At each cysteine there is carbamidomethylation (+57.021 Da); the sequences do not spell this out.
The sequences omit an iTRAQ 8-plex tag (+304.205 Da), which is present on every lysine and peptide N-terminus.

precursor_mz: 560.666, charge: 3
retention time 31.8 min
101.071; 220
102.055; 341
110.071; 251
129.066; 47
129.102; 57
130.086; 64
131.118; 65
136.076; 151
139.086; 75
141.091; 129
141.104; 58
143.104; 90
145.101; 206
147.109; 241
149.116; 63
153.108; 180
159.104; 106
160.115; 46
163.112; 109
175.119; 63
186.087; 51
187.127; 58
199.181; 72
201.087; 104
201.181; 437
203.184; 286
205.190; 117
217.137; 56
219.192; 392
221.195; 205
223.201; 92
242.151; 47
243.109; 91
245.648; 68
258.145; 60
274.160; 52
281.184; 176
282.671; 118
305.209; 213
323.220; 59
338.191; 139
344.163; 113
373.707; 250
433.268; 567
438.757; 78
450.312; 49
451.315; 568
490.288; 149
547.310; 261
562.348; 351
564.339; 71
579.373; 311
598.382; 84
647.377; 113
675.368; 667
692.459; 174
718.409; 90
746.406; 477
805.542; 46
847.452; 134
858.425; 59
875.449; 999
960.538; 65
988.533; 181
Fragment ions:
451.315  y1
579.373  y2
692.459  y3
805.542  y4
433.268  b1
490.288  b2
547.310  b3
675.368  b4
746.406  b5
875.449  b6
988.533  b7
562.348  y2-NH3
858.425  b6-NH3
647.377  a4
718.409  a5
847.452  a6
960.538  a7
186.087  int(GQ)
201.087  int(AE)
243.109  int(GGQ)
101.071  imm(Q)
102.055  imm(E)
305.209  tag ion
Best candidate: QGGQAELLQK [near certain]
Modified residues: only the fixed ones; Explained intensity: 55%; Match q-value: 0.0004; Observed mass: 1678.976 Da; Residues whose order the peaks leave open: none

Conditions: In terms of species, the sample is from Capra hircus. The sample: strain: Anhui white goat; material: ovary; itraq mix: prepubertal and pubertal ovaries. The protein sample was treated with trypsin for digestion. Run on Q Exactive HF.